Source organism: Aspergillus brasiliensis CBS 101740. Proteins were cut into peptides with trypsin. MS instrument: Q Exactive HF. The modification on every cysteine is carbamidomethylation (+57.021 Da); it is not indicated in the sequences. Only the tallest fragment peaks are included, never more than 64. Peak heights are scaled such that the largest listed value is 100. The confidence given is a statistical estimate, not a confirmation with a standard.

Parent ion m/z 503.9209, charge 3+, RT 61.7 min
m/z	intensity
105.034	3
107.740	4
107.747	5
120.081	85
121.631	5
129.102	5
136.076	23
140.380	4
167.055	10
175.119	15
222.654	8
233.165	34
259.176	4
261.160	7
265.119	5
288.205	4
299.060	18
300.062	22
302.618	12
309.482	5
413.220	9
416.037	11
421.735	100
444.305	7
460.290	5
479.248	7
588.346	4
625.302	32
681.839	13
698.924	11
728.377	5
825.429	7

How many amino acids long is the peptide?
It contains 11 residues.

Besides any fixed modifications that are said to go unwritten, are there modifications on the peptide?
The answer is no.

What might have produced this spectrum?
  FLYEDPWDRLR [high]

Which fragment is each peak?
421.74 -> y6²⁺ | 120.08 -> imm F | 233.17 -> a2 | 625.30 -> y9²⁺ | 136.08 -> imm Y | 175.12 -> y1 | 681.84 -> y10²⁺ | 413.22 -> y6-NH3²⁺ | 222.65 -> y3²⁺ | 479.25 -> y7²⁺ | 261.16 -> b2 | 825.43 -> y6-NH3 | 444.31 -> y3 | 728.38 -> y5-NH3 | 288.21 -> y2

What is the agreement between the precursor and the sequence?
m/z (calc) = 503.9210; error = -0.2 ppm.

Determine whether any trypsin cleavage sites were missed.
Number missed: 1, directly after R9.

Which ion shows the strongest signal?
The m/z 421.735 peak is y6²⁺, meaning the last 6 residues (PWDRLR), charge 2+.

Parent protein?
Pyruvate carboxylase (ASPBRDRAFT_127560, A0A1L9UI34), residues 633 to 643.